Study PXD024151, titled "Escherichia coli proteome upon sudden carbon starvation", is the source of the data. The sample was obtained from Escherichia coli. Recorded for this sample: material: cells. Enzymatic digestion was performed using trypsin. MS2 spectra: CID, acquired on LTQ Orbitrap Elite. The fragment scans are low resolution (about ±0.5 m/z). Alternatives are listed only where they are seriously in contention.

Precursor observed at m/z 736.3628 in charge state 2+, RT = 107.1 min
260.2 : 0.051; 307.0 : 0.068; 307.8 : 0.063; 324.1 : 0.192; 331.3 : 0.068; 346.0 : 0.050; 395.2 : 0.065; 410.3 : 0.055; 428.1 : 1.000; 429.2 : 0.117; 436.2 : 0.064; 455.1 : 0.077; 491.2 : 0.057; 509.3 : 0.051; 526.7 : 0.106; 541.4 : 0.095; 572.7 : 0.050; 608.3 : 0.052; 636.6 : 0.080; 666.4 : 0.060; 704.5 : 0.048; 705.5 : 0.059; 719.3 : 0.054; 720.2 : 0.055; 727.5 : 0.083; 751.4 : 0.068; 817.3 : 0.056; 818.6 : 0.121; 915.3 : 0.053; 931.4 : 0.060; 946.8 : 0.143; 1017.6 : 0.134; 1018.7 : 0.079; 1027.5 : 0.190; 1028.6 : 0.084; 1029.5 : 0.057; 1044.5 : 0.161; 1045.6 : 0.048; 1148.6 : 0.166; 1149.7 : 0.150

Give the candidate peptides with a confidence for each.
YC[+57.0215]MAQNYLPAIK
P(correct): 0.99
Next best: none

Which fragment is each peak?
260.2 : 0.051 y(2); 307.0 : 0.068 ?; 307.8 : 0.063 ?; 324.1 : 0.192 b(2); 331.3 : 0.068 y(3); 346.0 : 0.050 ?; 395.2 : 0.065 ?; 410.3 : 0.055 y(4)-H2O; 428.1 : 1.000 y(4); 429.2 : 0.117 y(4) isotope; 436.2 : 0.064 ?; 455.1 : 0.077 b(3); 491.2 : 0.057 ?; 509.3 : 0.051 ?; 526.7 : 0.106 ?; 541.4 : 0.095 y(5); 572.7 : 0.050 ?; 608.3 : 0.052 ?; 636.6 : 0.080 ?; 666.4 : 0.060 ?; 704.5 : 0.048 y(6); 705.5 : 0.059 ?; 719.3 : 0.054 ?; 720.2 : 0.055 ?; 727.5 : 0.083 p-H2O++; 751.4 : 0.068 b(6)-NH3; 817.3 : 0.056 ?; 818.6 : 0.121 y(7); 915.3 : 0.053 ?; 931.4 : 0.060 b(7); 946.8 : 0.143 y(8); 1017.6 : 0.134 y(9); 1018.7 : 0.079 y(9) isotope; 1027.5 : 0.190 b(8)-NH3; 1028.6 : 0.084 b(8)-NH3 isotope; 1029.5 : 0.057 ?; 1044.5 : 0.161 b(8); 1045.6 : 0.048 b(8) isotope; 1148.6 : 0.166 y(10); 1149.7 : 0.150 y(10) isotope

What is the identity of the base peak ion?
Identity of m/z 428.1: y(4) - the last 4 residues (PAIK), charge 1+.

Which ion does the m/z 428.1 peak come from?
The identity of the m/z 428.1 peak is y(4): the last 4 residues (PAIK), charge 1+.